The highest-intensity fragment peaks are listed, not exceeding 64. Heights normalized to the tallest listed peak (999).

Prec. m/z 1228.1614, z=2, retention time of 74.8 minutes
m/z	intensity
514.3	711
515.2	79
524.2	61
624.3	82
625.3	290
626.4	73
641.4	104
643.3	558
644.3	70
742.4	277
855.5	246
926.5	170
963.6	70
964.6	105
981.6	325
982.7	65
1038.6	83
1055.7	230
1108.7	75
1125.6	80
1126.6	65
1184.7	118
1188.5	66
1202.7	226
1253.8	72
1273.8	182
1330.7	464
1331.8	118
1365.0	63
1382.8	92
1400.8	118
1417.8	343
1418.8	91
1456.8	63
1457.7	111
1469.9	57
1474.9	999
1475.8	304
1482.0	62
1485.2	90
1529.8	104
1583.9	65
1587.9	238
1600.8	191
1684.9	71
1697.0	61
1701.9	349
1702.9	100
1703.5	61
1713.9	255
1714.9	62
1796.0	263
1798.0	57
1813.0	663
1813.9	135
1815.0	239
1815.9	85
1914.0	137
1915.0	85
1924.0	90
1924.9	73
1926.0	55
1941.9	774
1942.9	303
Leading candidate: NGAVSLVINLGSGAFEALVEPVNGK
Estimated confidence: secure
Modified residues: none
Monoisotopic mass: 2454.3118 Da
Explained intensity: 94%
Bonds covered: 15 of 24
Neutral mass: 2454.308 Da
Interpreted peaks: [(514.3, "y5"), (515.2, "y5 iso1"), (524.2, "b6-18"), (624.3, "b7-17"), (625.3, "y6-18"), (641.4, "b7"), (643.3, "y6"), (644.3, "y6 iso1"), (742.4, "y7"), (855.5, "y8"), (926.5, "y9"), (963.6, "b10-18"), (964.6, "b10-17"), (981.6, "b10"), (982.7, "b10 iso1"), (1038.6, "b11"), (1055.7, "y10"), (1108.7, "b12-17"), (1125.6, "b12"), (1126.6, "b12 iso1"), (1202.7, "y11"), (1253.8, "b14"), (1273.8, "y12"), (1330.7, "y13"), (1331.8, "y13 iso1"), (1382.8, "b15-18"), (1400.8, "b15"), (1417.8, "y14"), (1418.8, "y14 iso1"), (1456.8, "y15-18"), (1457.7, "y15-17"), (1474.9, "y15"), (1475.8, "y15 iso1"), (1529.8, "b16"), (1583.9, "b17-17"), (1587.9, "y16"), (1600.8, "b17"), (1684.9, "y17-17"), (1697.0, "b18-17"), (1701.9, "y17"), (1702.9, "y17 iso1"), (1713.9, "b18"), (1714.9, "b18 iso1"), (1796.0, "b19-17"), (1798.0, "y18-17"), (1813.0, "b19"), (1813.9, "b19 iso1"), (1815.0, "y18"), (1815.9, "y18 iso1"), (1914.0, "y19"), (1915.0, "y19 iso1"), (1924.0, "b20-18"), (1941.9, "b20"), (1942.9, "b20 iso1")]

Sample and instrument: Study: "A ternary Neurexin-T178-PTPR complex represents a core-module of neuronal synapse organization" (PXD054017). Species in the dataset: Mus musculus and Rattus norvegicus. Sample conditions: material: brain membrane fraction; treatment: affinity purification with anti-NRX1-3; method: Orbitrap Elite, CID top10. The protease here was trypsin. Fragments were measured at unit resolution, so match them within 0.5 m/z.